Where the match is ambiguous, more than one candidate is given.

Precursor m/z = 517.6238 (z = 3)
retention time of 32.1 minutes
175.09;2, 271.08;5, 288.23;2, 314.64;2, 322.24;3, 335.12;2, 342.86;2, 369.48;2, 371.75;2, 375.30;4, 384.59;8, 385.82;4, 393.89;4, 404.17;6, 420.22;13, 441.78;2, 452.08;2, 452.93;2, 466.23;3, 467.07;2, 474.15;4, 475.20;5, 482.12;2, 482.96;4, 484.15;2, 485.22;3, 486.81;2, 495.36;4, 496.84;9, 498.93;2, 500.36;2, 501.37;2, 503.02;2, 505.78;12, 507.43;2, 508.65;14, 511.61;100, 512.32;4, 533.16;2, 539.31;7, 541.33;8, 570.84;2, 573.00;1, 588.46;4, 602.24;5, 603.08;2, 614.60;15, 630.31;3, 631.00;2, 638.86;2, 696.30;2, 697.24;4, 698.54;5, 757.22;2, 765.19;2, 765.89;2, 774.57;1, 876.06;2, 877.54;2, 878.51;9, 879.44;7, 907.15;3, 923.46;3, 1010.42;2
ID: (tmtpro)-VHSGTYQVTVR
Probability correct: 99%
Molecular formula: C62[13C]7H112N18[15N]2O20 | Calculated monoisotopic mass: 1549.8537 Da | Bond coverage: 6 of 10 | Taxon: Homo sapiens | Measured neutral mass: 1549.850 Da
Ion assignments:
| m/z | ion |
|---|---|
| 511.61 | parent-H2O^3+ |
| 505.78 | y9^2+ |
| 496.84 | y9-H2O^2+ |
| 384.59 | b5-H2O^2+ |
| 541.33 | b2 |
| 539.31 | b7^2+ |
| 404.17 | b1 |
| 602.24 | y5 |
| 475.20 | b6^2+ |
| 271.08 | b2^2+ |
| 474.15 | y4 |
| 393.89 | b5^2+ |
| 923.46 | y8 |
| 1010.42 | y9 |
| 603.08 | y5 M+1 |
| 314.64 | b3^2+ |

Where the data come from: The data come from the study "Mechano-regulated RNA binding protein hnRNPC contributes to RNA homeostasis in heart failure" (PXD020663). Species of origin: Homo sapiens. Proteolytic enzyme: trypsin. Fragmentation by CID; spectra measured on Orbitrap Fusion Lumos. MS2 resolution: low (0.5 m/z tolerance).